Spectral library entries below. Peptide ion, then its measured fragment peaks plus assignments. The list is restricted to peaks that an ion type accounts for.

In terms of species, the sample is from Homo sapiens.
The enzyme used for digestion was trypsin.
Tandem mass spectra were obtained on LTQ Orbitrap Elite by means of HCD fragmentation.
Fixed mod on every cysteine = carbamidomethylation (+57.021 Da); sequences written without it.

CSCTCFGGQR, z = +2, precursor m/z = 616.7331
120.080,1058 [immonium F]
133.043,7031 [a1]
175.118,2316 [y1]
220.075,4985 [a2]
230.058,832 [b2-H2O]
234.092,653 [internal-CT-CO]
248.069,3618 [b2]
262.084,911 [internal-CT]
360.194,823 [y3]
390.089,1956 [b3-H2O]
400.191,930 [y4-NH3]
408.097,2094 [b3]
417.219,6436 [y4]
509.143,842 [b4]
547.259,1085 [y5-NH3]
564.288,7168 [y5]
607.726,1105 [precursor-H2O 2+]
724.318,8955 [y6]
808.338,734 [y7-NH3]
825.364,9707 [y7]
985.398,10000 [y8]
1072.428,3716 [y9]
Chance of being right: 99%

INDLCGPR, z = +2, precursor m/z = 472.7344
175.119,5607 [y1]
255.145,3036 [y2-NH3]
272.172,8184 [y2]
489.221,4928 [y4]
602.309,5276 [y5]
717.336,7382 [y6]
814.351,3075 [y7-NH3]
831.377,10000 [y7]
Chance of being right: 99%

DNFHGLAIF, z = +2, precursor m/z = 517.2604
120.081,10000 [immonium F]
166.086,9375 [y1]
195.088,300 [internal-HG]
230.076,399 [b2]
242.149,334 [internal-GLA]
279.171,605 [y2]
308.171,418 [internal-HGL]
379.207,955 [internal-HGLA]
486.209,695 [a4]
514.203,1520 [b4]
543.228,344 [a5]
571.224,3613 [b5]
656.312,2045 [a6]
667.277,472 [b6-NH3]
684.310,5898 [b6]
727.349,936 [a7]
737.341,452 [b7-H2O]
738.317,757 [b7-NH3]
755.345,8628 [b7]
840.430,415 [a8]
868.423,719 [b8]
Chance of being right: 99%

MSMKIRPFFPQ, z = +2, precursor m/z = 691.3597
120.081,2290 [immonium F]
147.076,2046 [y1]
191.084,1216 [a2]
201.069,418 [b2-H2O]
219.079,1293 [b2]
227.103,630 [y2-NH3]
244.129,10000 [y2]
260.141,529 [internal-MK]
332.109,547 [b3-H2O]
391.197,756 [y3]
516.803,483 [y8 2+]
569.789,396 [b9 2+]
591.297,382 [b5]
729.398,481 [b6-H2O]
747.396,897 [b6]
791.422,1467 [y6]
904.502,3779 [y7]
963.525,586 [a8]
991.527,1000 [b8]
1032.601,2056 [y8]
1110.595,4504 [a9]
1138.588,3462 [b9]
1163.646,1124 [y9]
1250.671,817 [y10]
Chance of being right: 99%

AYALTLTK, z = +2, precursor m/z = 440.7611
129.102,516 [y1-H2O]
130.086,265 [y1-NH3]
136.075,10000 [immonium Y]
147.113,628 [y1]
157.133,393 [internal-AL-CO]
185.128,449 [internal-AL]
187.144,308 [internal-LT-CO]
197.129,147 [internal-LT-H2O]
207.113,9424 [a2]
215.139,618 [internal-LT]
230.150,331 [y2-H2O]
235.108,2362 [b2]
248.160,2012 [y2]
268.166,970 [internal-ALT-H2O]
286.176,1438 [internal-ALT]
298.176,166 [internal-TLT-H2O]
306.145,487 [b3]
316.186,327 [internal-TLT]
361.244,979 [y3]
399.258,158 [internal-ALTL]
444.281,206 [y4-H2O]
462.291,1490 [y4]
557.367,207 [y5-H2O]
575.375,1866 [y5]
628.403,575 [y6-H2O]
646.413,6499 [y6]
809.471,625 [y7]
Chance of being right: 99%

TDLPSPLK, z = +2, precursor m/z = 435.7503
129.102,751 [y1-H2O]
130.086,804 [y1-NH3]
147.113,1644 [y1]
157.097,421 [internal-PS-CO]
167.081,444 [internal-PS-H2O]
183.150,1284 [internal-LP-CO]
185.091,854 [internal-PS]
189.087,3394 [a2]
211.144,1188 [internal-LP]
212.145,266 [internal-LP iso1]
217.082,8320 [b2]
260.196,665 [y2]
271.170,827 [y5 2+]
280.166,249 [internal-LPS-H2O]
298.175,451 [internal-LPS]
330.165,490 [b3]
339.239,387 [y3-H2O]
357.249,8208 [y3]
395.229,995 [internal-LPSP]
426.270,433 [y4-H2O]
444.281,3013 [y4]
523.322,1201 [y5-H2O]
541.333,10000 [y5]
636.401,352 [y6-H2O]
654.417,3923 [y6]
769.446,1678 [y7]
Chance of being right: 99%